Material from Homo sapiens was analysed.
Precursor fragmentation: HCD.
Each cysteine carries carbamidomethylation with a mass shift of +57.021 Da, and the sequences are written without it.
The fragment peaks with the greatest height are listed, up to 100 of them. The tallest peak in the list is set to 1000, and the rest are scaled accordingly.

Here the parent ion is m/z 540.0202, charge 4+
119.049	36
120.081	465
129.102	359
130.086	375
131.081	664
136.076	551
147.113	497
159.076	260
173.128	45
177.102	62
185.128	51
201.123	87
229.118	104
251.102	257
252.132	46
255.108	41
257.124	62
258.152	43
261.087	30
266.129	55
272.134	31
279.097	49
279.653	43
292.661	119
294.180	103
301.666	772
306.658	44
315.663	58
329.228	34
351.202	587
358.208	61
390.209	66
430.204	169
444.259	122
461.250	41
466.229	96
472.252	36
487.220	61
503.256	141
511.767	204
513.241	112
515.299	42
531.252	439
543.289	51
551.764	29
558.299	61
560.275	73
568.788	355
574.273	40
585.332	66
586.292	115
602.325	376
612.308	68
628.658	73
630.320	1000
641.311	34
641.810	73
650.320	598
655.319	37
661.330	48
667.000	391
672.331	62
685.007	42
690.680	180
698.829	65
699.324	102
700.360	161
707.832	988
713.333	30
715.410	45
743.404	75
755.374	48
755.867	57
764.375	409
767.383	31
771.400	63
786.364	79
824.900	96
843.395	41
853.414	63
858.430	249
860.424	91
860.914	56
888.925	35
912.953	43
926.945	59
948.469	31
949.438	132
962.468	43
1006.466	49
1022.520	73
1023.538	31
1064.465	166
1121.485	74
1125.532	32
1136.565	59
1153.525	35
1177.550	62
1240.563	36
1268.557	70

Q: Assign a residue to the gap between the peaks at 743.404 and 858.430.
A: Observed difference: 115.026. Matching residue: aspartate (D). Residue mass: 115.027.

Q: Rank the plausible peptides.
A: {"SADRTVIDYNGERTLDGFK": 0.99}

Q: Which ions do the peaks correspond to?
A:
120.081  imm F
129.102  y1-H2O
130.086  y1-NH3
131.081  a2
136.076  imm Y
147.113  y1
159.076  b2
173.128  internal-TV-CO
201.123  internal-TV
229.118  internal-ID
251.102  internal-DY-CO
257.124  b5-H2O^2
266.129  b5^2
272.134  internal-DR
279.097  internal-DY
294.180  y2
306.658  b6-H2O^2
315.663  b6^2
351.202  y3
430.204  b4
466.229  y4
472.252  internal-DRTV
503.256  y9-NH3^2
511.767  y9^2
513.241  b5-H2O
531.252  b5
560.275  y10-NH3^2
568.788  y10^2
602.325  a6
612.308  b6-H2O
628.658  y16^3
630.320  b6
641.311  y11-H2O^2
641.810  y11-NH3^2
650.320  y11^2
667.000  y17^3
690.680  y18^3
698.829  y12-H2O^2
699.324  y12-NH3^2
707.832  y12^2
715.410  a7
743.404  b7
755.374  y13-H2O^2
755.867  y13-NH3^2
764.375  y13^2
858.430  b8
948.469  y8-NH3
1022.520  y9
1136.565  y10

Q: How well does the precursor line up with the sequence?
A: The computed m/z is 540.0197; the error is therefore +0.9 ppm.

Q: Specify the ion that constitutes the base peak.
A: Peak at m/z 630.320, assigned b6: the first 6 residues (SADRTV), charge 1+.